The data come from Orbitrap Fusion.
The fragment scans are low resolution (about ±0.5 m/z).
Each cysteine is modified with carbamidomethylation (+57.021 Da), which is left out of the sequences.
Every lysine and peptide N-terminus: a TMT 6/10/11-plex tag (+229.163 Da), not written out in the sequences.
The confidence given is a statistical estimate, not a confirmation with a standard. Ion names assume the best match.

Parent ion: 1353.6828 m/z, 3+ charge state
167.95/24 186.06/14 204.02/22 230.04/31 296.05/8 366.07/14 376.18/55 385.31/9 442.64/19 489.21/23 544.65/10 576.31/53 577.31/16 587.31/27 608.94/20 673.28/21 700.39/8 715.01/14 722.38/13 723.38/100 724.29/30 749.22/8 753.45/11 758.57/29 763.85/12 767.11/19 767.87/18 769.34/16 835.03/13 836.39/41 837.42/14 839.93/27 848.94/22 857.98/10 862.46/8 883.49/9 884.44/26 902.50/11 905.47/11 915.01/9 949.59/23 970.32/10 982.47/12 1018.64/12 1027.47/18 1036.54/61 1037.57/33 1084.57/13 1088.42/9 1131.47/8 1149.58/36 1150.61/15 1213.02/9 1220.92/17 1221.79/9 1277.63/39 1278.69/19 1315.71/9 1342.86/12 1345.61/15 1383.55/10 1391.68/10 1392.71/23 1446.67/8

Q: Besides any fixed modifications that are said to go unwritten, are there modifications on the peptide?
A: Yes: phosphorylation on S3.

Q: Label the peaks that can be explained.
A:
- y1 +K, 376.18
- y2 +L, 489.21
- y3 +S, 576.31
- y4 +F, 723.38
- y5 +I, 836.39
- y6 +L, 949.59
- y7 +S, 1036.54
- y8 +I, 1149.58
- y10 +GA, 1277.63
- b1 +K, 587.31
- b2 +L, 700.39
- b4 +S[+79.9663]D, 982.47
- b8++, 722.38
- b3-H3PO4, 769.34
- b3-H3PO4++, 385.31
- b4-H3PO4, 884.44
- b4-H3PO4++, 442.64
- b6-H3PO4++, 544.65
- b7-H3PO4++, 608.94
- b8-H3PO4, 1345.61
- b8-H3PO4++, 673.28
- b11-H3PO4++, 848.94
- b12-H3PO4++, 905.47
- b14-H3PO4++, 1027.47
- b15-H3PO4++, 1084.57
- y11 or b19++, 1391.68
- b9-H3PO4 or b21-H2O++, 1446.67
- y3 M+1, 577.31
- y4 M+1, 724.29
- y5 M+1, 837.42
- y7 M+1, 1037.57
- y8 M+1, 1150.61
- y10 M+1, 1278.69

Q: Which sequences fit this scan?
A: KLS[+79.9663]DFGQETSYIEDNCNQNGAISLIFSLK, confident, 99%

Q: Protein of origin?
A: Phenylalanine-4-hydroxylase (PAH, P00439), residues 14 to 42.

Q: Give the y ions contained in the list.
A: y1, y2, y3, y4, y5, y6, y7, y8 and y10.

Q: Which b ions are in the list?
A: b1, b2, b4 and b8.